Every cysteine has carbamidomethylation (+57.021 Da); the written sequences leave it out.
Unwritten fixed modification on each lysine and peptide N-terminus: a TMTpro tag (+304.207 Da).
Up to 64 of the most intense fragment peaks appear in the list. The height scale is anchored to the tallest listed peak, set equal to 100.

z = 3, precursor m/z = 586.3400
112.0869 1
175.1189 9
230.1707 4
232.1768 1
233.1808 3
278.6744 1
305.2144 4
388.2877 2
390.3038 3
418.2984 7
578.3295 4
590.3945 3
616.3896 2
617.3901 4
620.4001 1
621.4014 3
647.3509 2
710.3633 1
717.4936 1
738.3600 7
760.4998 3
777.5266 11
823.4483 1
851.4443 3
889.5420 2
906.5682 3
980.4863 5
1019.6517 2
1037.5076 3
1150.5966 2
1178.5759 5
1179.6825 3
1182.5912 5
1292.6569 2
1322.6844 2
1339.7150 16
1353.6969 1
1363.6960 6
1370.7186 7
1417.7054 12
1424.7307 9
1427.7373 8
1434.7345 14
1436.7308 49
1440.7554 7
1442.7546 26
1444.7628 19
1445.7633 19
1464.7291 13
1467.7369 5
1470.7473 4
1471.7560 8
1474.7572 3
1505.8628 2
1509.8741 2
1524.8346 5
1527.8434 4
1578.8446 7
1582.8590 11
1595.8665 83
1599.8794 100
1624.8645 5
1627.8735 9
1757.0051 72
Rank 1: ICCLEGLKR
Probability correct: 0.90
Modifications: only the fixed ones
Molecular formula: C63[13C]14H135N17[15N]4O20S2
Monoisotopic mass: 1755.9985 Da
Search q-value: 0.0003
From protein: Voltage-dependent calcium channel gamma-8 subunit (Cacng8, Q8VHW5)
Position in protein: 89-97
Protein's organism: Rattus norvegicus
Precursor neutral mass: 1755.998 Da
Stretches of unproven order: none
Labelled peaks:
- 175.1189: y1
- 777.5266: y4
- 906.5682: y5
- 1019.6517: y6
- 1179.6825: y7
- 1339.7150: y8
- 418.2984: b1
- 578.3295: b2
- 738.3600: b3
- 851.4443: b4
- 980.4863: b5
- 1037.5076: b6
- 1150.5966: b7
- 590.3945: y2-NH3
- 760.4998: y4-NH3
- 889.5420: y5-NH3
- 1322.6844: y8-NH3
- 390.3038: a1
- 710.3633: a3
- 823.4483: a4
- 1757.0051: p
- 112.0869: immonium R-NH3
- 305.2144: whole tag

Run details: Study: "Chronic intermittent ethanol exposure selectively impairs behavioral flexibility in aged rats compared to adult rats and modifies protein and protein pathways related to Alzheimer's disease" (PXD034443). Organism: Rattus norvegicus. Conditions of this sample: material: hippocampus; time: aged (70 weeks old at start); tmt mix: ethanol gavage and water gavage rats; fraction: 15. Digestion: trypsin. Mass spectrometer: Q Exactive HF.